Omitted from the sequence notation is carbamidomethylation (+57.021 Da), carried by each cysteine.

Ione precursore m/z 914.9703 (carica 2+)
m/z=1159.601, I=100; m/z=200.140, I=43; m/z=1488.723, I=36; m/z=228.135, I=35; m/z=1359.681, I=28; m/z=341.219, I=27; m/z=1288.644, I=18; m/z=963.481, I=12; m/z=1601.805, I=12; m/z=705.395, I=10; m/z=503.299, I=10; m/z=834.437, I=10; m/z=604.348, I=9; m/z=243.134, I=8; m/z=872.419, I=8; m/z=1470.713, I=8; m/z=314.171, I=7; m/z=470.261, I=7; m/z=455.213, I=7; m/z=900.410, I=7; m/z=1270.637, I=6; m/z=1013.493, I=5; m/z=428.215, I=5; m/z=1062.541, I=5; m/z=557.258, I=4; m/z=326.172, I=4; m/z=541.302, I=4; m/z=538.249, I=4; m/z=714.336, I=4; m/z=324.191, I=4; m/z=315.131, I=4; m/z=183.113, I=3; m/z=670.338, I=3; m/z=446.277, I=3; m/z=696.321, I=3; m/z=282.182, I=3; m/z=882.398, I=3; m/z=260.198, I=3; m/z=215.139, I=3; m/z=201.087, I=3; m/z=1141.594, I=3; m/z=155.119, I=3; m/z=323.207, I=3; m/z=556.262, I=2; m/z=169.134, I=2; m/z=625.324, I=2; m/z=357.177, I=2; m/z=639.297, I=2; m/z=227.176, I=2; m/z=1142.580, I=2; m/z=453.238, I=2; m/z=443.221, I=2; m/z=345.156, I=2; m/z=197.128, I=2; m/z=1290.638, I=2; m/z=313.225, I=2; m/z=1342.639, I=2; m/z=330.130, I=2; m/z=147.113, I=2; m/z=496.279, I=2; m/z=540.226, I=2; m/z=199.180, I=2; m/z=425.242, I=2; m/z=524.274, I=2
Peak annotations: 147.113 y1, 260.198 y2, 446.277 y3, 503.299 y4, 604.348 y5, 705.395 y6, 834.437 y7, 963.481 y8, 1062.541 y9, 1159.601 y10, 1288.644 y11, 1359.681 y12, 1488.723 y13, 1601.805 y14, 228.135 b2, 341.219 b3, 470.261 b4, 541.302 b5, 670.338 b6, 1141.594 y10-H2O, 1142.580 y10-NH3, 1270.637 y11-H2O, 1470.713 y13-H2O, 323.207 b3-H2O, 324.191 b3-NH3, 453.238 b4-NH3, 524.274 b5-NH3, 200.140 a2, 313.225 a3, 169.134 internal-PV-CO, 197.128 internal-PV, 199.180 internal-LI-CO, 201.087 internal-EA, 215.139 internal-IE-CO, 227.176 internal-LI, 243.134 internal-IE, 314.171 internal-IEA, 326.172 internal-EPV, 330.130 internal-EAE, 345.156 internal-TGW, 455.213 internal-EPVE, 556.262 internal-PVEET
Suggested sequence: NLIEAEPVEETTGWIK
Reliability: 99%
PTMs: none
Molecular formula: C82H129N19O28
Theoretical neutral mass: 1827.9254 Da
Explained intensity: 86%
Bond coverage: 14 of 15
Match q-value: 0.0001
Source protein: Sialin (LOC113498574, A0A7E5W2C9)
Protein positions: 25-40

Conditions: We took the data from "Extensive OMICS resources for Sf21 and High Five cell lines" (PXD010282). Species listed for the study: Spodoptera frugiperda and Trichoplusia ni. Experimental condition: strain: High Five; material: cells; extract: tryptic peptides, high pH reversed-phase prefractionated; method: MaxQuant Andromeda peak list, HCD FTMS. The enzyme used for digestion was trypsin. The peak lists were processed by MaxQuant, which moves fragments of known charge to their 1+ m/z.